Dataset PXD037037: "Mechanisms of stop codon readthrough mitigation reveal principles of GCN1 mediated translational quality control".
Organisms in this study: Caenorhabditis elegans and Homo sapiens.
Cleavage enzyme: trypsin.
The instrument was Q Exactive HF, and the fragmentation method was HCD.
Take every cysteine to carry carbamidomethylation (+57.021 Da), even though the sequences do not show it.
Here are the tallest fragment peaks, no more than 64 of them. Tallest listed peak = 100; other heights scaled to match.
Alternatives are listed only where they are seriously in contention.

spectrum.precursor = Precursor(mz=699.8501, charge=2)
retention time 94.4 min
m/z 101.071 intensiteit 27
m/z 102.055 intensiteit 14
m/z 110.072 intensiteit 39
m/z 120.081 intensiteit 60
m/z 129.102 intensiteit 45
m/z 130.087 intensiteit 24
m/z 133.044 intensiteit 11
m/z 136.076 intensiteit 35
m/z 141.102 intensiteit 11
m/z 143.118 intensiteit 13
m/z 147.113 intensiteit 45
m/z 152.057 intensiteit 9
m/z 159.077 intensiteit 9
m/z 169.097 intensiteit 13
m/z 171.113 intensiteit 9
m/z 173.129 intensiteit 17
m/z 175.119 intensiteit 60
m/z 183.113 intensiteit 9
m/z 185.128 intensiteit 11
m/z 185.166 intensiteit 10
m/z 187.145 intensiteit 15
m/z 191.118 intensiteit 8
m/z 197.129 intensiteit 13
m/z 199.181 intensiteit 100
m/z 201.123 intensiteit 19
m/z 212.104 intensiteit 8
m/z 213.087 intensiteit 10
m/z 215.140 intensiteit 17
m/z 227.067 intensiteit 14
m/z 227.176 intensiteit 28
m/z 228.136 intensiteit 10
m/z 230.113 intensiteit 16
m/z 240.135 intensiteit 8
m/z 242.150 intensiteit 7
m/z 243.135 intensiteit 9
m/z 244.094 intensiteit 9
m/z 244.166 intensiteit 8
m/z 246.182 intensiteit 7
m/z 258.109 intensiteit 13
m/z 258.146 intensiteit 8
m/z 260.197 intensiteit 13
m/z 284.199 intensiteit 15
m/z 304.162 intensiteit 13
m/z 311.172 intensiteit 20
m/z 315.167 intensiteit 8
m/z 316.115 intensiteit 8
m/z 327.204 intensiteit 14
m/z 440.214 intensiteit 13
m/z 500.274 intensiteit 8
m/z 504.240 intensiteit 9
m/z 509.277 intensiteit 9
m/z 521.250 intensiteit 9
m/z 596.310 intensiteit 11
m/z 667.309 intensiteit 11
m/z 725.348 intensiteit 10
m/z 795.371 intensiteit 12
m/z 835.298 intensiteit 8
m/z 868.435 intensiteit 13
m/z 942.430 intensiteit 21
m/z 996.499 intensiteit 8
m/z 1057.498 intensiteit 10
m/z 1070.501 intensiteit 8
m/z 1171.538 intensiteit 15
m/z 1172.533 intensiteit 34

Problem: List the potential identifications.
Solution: {"IIDGFQESTNFK": "confident"}

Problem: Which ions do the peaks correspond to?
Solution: 147.11 y1; 509.28 y4; 596.31 y5; 725.35 y6; 1057.50 y9; 1172.53 y10; 227.18 b2; 129.10 y1-H2O; 130.09 y1-NH3; 199.18 a2; 101.07 immonium Q; 102.06 immonium E; 120.08 immonium F
Apparently also in the isolation window: LLTQFQYAEER/2 at m/z 699.36, with 175.12 y1; 304.16 y2; 504.24 y4; 667.31 y5; 942.43 y7; 1171.54 y9